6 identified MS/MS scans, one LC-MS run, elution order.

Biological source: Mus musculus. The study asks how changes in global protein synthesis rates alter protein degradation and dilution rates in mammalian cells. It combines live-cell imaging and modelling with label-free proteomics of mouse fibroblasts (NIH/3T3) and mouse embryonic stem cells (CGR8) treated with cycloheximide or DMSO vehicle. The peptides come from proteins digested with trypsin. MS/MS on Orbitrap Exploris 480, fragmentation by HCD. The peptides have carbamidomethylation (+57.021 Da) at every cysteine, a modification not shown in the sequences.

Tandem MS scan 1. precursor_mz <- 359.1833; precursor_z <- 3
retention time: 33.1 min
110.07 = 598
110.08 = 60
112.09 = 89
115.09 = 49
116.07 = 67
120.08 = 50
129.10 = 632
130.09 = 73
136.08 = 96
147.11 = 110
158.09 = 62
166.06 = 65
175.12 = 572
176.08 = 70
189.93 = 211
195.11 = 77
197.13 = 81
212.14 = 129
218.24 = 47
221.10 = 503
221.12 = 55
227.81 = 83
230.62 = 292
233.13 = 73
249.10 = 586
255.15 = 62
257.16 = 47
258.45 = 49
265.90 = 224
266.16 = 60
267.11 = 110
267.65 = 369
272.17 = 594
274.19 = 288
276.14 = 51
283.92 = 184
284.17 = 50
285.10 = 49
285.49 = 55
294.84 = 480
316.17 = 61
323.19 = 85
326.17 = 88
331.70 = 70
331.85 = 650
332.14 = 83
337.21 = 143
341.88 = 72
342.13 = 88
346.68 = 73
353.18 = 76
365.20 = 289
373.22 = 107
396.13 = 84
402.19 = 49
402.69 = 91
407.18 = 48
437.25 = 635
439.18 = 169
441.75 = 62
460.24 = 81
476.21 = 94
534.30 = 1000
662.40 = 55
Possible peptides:
- EHM[Oxidation]KPYVR (confidence 99%)
Mods: oxidation on M3
Explained intensity: 43%
From protein: Importin-8 (Ipo8, Q7TMY7)
Precursor neutral mass: 1074.528 Da
Interpreted peaks: 110.07 is imm H, 112.09 is imm R-NH3, 136.08 is imm Y, 158.09 is y1-NH3, 175.12 is y1, 249.10 is b2-H2O, 257.16 is y2-NH3, 267.11 is b2, 267.65 is y4++, 274.19 is y2, 276.14 is int M[Oxidation]K, 285.10 is int HM[Oxidation], 316.17 is y7+++, 323.19 is y5-NH3++, 331.70 is y5++, 353.18 is parent-H2O+++, 396.13 is b3-H2O, 437.25 is y3, 534.30 is y4, 662.40 is y5

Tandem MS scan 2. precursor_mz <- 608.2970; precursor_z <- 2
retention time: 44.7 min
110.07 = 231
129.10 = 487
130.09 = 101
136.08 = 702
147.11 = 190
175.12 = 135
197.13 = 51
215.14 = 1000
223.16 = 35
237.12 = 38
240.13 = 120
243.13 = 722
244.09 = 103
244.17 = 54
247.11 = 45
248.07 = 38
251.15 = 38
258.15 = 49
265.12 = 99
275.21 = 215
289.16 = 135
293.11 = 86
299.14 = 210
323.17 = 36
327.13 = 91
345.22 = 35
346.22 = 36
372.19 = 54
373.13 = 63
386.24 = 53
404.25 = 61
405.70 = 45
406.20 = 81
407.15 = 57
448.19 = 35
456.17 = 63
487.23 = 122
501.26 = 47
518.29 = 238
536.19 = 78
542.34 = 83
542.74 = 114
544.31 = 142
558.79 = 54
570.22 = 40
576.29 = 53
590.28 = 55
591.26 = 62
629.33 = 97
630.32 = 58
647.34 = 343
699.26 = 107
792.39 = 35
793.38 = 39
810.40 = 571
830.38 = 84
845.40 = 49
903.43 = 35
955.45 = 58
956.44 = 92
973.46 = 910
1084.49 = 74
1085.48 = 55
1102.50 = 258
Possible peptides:
- LEYYENEKK (confidence 99%)
Mods: none
Explained intensity: 77%
From protein: Insulin receptor substrate 1 (Irs1, P35569)
Precursor neutral mass: 1214.579 Da
Interpreted peaks: 129.10 is y1-H2O, 130.09 is y1-NH3, 136.08 is imm Y, 147.11 is y1, 215.14 is a2, 240.13 is int EK-H2O, 243.13 is b2, 244.09 is int EN, 258.15 is int EK, 265.12 is int EY-CO, 275.21 is y2, 293.11 is int EY, 299.14 is int YY-CO, 327.13 is int YY, 386.24 is y3-H2O, 404.25 is y3, 405.70 is y6++, 406.20 is b3, 456.17 is int EYY, 487.23 is y7++, 518.29 is y4, 629.33 is y5-H2O, 647.34 is y5, 792.39 is y6-H2O, 793.38 is y6-NH3, 810.40 is y6, 955.45 is y7-H2O, 956.44 is y7-NH3, 973.46 is y7, 1084.49 is y8-H2O, 1085.48 is y8-NH3, 1102.50 is y8

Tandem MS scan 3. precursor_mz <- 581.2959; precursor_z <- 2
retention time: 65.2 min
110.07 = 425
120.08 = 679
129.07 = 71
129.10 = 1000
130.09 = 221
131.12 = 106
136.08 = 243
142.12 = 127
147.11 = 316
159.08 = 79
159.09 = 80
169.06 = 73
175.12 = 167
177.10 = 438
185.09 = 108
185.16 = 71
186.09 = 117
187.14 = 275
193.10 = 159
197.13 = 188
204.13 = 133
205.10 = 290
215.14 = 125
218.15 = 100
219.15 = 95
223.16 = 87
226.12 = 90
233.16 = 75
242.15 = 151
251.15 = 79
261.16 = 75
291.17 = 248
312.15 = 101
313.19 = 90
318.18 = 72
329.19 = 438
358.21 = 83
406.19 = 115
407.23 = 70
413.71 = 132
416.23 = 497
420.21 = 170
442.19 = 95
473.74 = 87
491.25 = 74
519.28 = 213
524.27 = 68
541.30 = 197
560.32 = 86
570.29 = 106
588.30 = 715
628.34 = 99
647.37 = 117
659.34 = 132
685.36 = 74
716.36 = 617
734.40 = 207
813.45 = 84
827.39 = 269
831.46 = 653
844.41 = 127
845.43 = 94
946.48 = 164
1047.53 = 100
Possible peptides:
- GFLQGAPAGSEK (confidence 99%)
Mods: none
Explained intensity: 44%
From protein: Zinc finger transcription factor Trps1 (Trps1, Q925H1)
Precursor neutral mass: 1160.577 Da
Interpreted peaks: 120.08 is imm F, 129.10 is y1-H2O, 130.09 is y1-NH3, 147.11 is y1, 177.10 is a2, 205.10 is b2, 226.12 is int GAP, 318.18 is b3, 413.71 is y9-H2O++, 420.21 is y4, 442.19 is int PAGSE, 491.25 is y5, 570.29 is y6-H2O, 588.30 is y6, 659.34 is y7, 716.36 is y8, 827.39 is y9-NH3, 844.41 is y9

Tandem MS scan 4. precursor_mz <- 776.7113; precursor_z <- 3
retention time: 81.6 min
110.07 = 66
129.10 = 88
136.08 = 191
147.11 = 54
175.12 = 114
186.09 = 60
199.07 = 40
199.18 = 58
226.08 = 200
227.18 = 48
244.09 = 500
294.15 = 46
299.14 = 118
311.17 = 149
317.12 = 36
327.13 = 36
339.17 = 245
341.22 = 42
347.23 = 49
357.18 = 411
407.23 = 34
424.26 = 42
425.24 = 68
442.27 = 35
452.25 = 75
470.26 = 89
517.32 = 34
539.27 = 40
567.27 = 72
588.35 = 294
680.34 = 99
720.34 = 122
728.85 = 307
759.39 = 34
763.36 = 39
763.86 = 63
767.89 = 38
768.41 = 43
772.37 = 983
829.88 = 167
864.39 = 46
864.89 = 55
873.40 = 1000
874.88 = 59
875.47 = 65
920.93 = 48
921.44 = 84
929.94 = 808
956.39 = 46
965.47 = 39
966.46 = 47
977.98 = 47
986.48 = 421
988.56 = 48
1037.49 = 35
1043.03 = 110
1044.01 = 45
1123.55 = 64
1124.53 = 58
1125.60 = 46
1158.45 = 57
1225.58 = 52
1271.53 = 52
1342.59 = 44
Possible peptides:
- ENLLLSDSPPCRENDAIQTR (confidence 90%)
Mods: only the fixed ones
Explained intensity: 74%
From protein: Rho-associated protein kinase 2 (Rock2, P70336)
Precursor neutral mass: 2327.112 Da
Interpreted peaks: 175.12 is y1, 199.18 is int LL-CO, 226.08 is b2-H2O, 227.18 is int LL, 244.09 is b2, 339.17 is b3-H2O, 341.22 is int NLL, 357.18 is b3, 442.27 is a4, 452.25 is b4-H2O, 470.26 is b4, 588.35 is y5, 720.34 is y12-NH3++, 728.85 is y12++, 763.36 is y13-H2O++, 763.86 is y13-NH3++, 772.37 is y13++, 829.88 is y14++, 864.39 is y15-H2O++, 864.89 is y15-NH3++, 873.40 is y15++, 920.93 is y16-H2O++, 921.44 is y16-H2O++ isotope, 929.94 is y16++, 986.48 is y17++, 1043.03 is y18++

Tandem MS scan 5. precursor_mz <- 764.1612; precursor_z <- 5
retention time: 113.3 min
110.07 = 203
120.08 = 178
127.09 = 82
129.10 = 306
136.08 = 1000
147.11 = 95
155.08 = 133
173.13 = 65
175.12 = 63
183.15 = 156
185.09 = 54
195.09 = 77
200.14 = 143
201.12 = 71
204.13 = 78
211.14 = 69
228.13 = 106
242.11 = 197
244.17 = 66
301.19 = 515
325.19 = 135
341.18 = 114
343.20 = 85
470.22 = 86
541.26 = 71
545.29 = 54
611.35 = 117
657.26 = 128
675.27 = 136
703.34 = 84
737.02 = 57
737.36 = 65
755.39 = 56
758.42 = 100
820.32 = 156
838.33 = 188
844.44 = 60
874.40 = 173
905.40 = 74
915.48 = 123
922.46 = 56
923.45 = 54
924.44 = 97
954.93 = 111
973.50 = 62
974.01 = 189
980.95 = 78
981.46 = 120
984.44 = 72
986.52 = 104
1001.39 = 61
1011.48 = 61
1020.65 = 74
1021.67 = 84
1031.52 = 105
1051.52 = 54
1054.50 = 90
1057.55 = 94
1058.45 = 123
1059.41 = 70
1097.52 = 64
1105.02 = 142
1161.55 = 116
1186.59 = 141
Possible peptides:
- GHETYSYYGPLNLLTFNVGYHNEHHDFPNVPGK (confidence 90%)
Mods: none
Explained intensity: 63%
From protein: Sphingolipid delta(4)-desaturase DES1 (Degs1, O09005)
Precursor neutral mass: 3815.770 Da
Interpreted peaks: 110.07 is imm H, 120.08 is imm F, 127.09 is int GP-CO, 129.10 is y1-H2O, 136.08 is imm Y, 147.11 is y1, 155.08 is int GP, 183.15 is int PL-CO, 195.09 is b2, 200.14 is int LN-CO, 204.13 is y2, 211.14 is int PL, 228.13 is int LN, 301.19 is y3, 325.19 is int PLN, 611.35 is y6, 657.26 is b6-H2O, 675.27 is b6, 703.34 is y18+++, 737.02 is y19+++, 758.42 is y7, 820.32 is b7-H2O, 838.33 is b7, 874.40 is y15++, 980.95 is y17++, 981.46 is y17++ isotope, 1001.39 is b8, 1054.50 is y18++, 1105.02 is y19++, 1161.55 is y20++

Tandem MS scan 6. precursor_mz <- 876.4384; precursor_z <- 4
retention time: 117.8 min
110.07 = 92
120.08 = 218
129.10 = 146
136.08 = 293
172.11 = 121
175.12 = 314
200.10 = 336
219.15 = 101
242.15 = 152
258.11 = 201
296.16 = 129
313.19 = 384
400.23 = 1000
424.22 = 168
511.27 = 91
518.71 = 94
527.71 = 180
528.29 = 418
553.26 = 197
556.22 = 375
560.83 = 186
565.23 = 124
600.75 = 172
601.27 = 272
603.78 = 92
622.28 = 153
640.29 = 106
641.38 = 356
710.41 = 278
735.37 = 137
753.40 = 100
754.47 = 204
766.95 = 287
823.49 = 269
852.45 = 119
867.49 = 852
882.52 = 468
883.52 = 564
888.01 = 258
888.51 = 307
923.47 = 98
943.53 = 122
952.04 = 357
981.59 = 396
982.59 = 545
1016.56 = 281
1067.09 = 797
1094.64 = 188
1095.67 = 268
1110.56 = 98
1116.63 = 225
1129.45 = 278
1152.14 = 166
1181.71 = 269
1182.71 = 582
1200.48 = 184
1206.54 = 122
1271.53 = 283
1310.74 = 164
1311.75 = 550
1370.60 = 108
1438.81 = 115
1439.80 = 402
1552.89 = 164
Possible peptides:
- [Gln->pyro-Glu]-QGPPHTPDDGSGAAVTEQELLALDTIRPEHVLR (confidence 90%)
Mods: cyclisation to pyroglutamate on the N-terminus
Explained intensity: 37%
From protein: Protein unc-119 homolog B (Unc119b, Q8C4B4)
Precursor neutral mass: 3501.724 Da
Interpreted peaks: 110.07 is imm H, 175.12 is y1, 200.10 is int GAA, 242.15 is int AAV, 527.71 is b11-H2O++, 556.22 is b12-H2O++, 560.83 is y9++, 565.23 is b12++, 600.75 is b13++, 601.27 is b6, 710.41 is y12++, 766.95 is y13++, 823.49 is y14++, 888.01 is y15++, 888.51 is y7-H2O, 943.53 is y16-NH3++, 952.04 is y16++, 1016.56 is y17++, 1067.09 is y18++, 1116.63 is y19++, 1129.45 is b12, 1152.14 is y20++, 1200.48 is b13, 1271.53 is b14, 1370.60 is b15